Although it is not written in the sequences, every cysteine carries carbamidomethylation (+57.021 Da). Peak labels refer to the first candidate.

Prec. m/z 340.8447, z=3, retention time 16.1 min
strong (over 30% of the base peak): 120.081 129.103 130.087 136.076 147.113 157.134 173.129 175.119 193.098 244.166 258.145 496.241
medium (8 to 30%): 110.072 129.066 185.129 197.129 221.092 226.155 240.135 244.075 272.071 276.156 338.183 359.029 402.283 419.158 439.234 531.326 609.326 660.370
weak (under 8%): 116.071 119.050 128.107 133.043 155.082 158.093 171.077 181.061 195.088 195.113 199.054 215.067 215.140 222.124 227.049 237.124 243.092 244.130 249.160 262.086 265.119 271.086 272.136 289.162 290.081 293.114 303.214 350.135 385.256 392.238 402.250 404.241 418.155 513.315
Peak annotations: [(175.119, "y1"), (173.129, "a2"), (531.326, "y4"), (660.370, "y5"), (402.283, "y3"), (303.214, "y2"), (133.043, "imm(C(cam))"), (158.093, "y1-NH3"), (385.256, "y3-NH3"), (513.315, "y4-H2O")]
Match: SLCEEVKR
Est. probability: 90%
Formula: C41H73N13O15S
Monoisotopic mass: 1019.5070 Da
Matched intensity: 12%
Protein: Desmoplakin (Dsp, E9Q557)
Location: 1416-1423
Residues whose order the peaks leave open: S1-C3

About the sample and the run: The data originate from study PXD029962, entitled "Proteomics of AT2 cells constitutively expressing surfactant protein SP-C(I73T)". Sample from Mus musculus. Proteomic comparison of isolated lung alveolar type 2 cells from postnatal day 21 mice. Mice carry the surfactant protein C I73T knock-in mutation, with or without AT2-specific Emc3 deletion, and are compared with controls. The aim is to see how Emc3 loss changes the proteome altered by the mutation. The sample: strain: C57BL/6J; material: isolated lung alveolar type 2 cells; genotype: Sftpc I73T knock-in (I73T/CreERT). The proteins had been digested by trypsin. The fragmentation method was HCD, and the measurements were made on Q Exactive HF.